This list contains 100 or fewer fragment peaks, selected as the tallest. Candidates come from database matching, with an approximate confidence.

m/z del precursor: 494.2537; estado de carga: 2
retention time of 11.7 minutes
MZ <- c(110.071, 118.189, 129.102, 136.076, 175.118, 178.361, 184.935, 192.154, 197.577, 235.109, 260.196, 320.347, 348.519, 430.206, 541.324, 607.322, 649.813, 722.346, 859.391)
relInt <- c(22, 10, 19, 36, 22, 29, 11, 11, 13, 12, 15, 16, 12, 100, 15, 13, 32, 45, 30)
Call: KHDDFVAR (secure)
Elemental formula: C43H66N14O13
Calculated mass: 986.4934 Da
Precursor mass error: -0.5 ppm
Explained intensity: 44%
Bonds covered: 4 of 7
Source protein: Serine/threonine kinase YeaG (VC_1872, Q9KQX5)
Measured neutral mass: 986.493 Da
Order not shown by the fragments: D4-A7
Explained peaks: 175.12 y1, 607.32 y5, 722.35 y6, 430.21 y7²⁺, 110.07 immonium H

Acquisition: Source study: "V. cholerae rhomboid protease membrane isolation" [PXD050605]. Organism(s): Vibrio cholerae O1 biovar El Tor str. N16961. The digesting enzyme was trypsin. Measurements were performed with Orbitrap Fusion Lumos as the instrument.